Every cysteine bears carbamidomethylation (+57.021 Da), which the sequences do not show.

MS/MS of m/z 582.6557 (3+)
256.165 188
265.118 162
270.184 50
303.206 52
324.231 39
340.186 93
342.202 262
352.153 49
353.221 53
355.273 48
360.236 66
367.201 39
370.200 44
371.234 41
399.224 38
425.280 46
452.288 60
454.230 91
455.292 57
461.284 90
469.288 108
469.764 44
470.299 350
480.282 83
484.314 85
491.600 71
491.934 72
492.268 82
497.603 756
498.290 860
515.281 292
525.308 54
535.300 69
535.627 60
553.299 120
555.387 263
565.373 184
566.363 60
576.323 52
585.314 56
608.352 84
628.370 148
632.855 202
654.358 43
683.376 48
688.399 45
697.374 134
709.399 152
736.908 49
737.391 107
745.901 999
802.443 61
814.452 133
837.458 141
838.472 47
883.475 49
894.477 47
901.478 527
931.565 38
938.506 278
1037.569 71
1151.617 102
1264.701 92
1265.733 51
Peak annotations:
mz,ion
745.90,y13^2
497.60,y13^3
938.51,y8
632.86,y11^2
256.17,b3
837.46,y7
697.37,y12^2
553.30,internal PELNV
737.39,y13-17^2
1151.62,y10
340.19,internal LPE
1264.70,y11
454.23,internal PELN
461.28,y4
608.35,y5
1037.57,b10
535.30,y14^3
360.24,y3
802.44,y14^2
353.22,b4
Best candidate: AALPELNVTQTFTGKR, probability 99%
Modifications: none | Chemical formula: C77H128N22O24 | Bonds covered: 11 of 15 | Protein match: Long-chain-fatty-acid CoA ligase (MXAN_1528, Q1DC43) | Location: 2-17 | Measured neutral mass: 1744.945 Da | Order not shown by the fragments: N7-V8, G14-R16

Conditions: The sample is from Myxococcus xanthus DK 1622. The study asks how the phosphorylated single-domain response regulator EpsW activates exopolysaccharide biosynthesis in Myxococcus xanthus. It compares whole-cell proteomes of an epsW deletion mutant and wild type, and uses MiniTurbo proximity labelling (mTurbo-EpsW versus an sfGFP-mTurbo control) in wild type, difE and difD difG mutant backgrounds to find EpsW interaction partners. Sample conditions: strain: DK1622 background; material: cells. Proteolytic enzyme: trypsin. Spectra from Orbitrap Exploris 480, fragmentation method HCD.